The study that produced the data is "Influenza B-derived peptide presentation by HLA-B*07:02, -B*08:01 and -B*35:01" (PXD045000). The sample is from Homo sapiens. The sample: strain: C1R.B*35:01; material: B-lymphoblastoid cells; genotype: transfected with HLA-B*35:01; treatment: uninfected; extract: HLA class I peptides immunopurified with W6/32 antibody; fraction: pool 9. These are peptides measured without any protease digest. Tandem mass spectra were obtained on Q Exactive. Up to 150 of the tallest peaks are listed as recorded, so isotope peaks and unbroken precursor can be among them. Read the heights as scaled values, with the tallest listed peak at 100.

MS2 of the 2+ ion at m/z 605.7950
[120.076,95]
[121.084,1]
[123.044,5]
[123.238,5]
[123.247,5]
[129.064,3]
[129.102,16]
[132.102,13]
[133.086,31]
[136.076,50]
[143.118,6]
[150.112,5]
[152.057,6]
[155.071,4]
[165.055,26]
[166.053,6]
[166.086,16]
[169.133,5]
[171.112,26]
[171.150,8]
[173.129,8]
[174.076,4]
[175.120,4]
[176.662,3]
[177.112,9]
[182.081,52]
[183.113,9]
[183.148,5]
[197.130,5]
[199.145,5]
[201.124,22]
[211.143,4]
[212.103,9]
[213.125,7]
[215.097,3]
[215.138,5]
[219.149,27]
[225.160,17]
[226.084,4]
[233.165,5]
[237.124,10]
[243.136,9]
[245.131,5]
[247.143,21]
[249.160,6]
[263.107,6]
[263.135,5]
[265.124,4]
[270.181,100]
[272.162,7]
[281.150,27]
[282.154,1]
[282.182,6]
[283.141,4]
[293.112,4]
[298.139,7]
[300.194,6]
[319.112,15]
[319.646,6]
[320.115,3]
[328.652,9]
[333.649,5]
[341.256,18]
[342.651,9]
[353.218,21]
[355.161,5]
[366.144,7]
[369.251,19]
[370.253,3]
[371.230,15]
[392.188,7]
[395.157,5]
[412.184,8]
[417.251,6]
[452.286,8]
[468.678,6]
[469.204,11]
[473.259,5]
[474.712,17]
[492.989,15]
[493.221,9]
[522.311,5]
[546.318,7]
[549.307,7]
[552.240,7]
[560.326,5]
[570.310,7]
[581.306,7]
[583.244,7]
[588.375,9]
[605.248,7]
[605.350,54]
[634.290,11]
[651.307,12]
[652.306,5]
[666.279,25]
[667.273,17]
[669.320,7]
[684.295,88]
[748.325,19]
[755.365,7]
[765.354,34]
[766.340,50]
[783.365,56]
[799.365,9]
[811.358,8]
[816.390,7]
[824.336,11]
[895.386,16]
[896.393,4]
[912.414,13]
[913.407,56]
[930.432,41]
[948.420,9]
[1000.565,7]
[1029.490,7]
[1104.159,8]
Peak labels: y(1)+ 182.081 | y(2)+ 281.150 | b(2)+ 212.103 | b(3)+ 283.141 | b(4)+ 412.184 | b(5)+ 469.204 | b(6)+ 583.244 | b(7)+ 684.295 | b(8)+ 783.365 | b(9)+ 930.432 | b(4)-NH3+ 395.157 | b(7)-H2O+ 666.279 | b(7)-NH3+ 667.273 | b(8)-H2O+ 765.354 | b(8)-NH3+ 766.340 | b(9)-H2O+ 912.414 | b(9)-NH3+ 913.407 | a(8)+ 755.365 | PAE internal 298.139 | PAEG internal 355.161 | immonium Y 136.076 | y(2)+ M+1 282.154
Proposed peptides: {"NPAEGNTVFVY": "very strong"}
PTMs: none | Molecular formula: C55H79N13O18 | Theoretical neutral mass: 1209.5666 Da | Matched intensity: 35% | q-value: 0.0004 | Source protein: PHD finger protein 20-like protein 1 (PHF20L1, A8MW92) | Protein positions: 917-927 | Taxon: Homo sapiens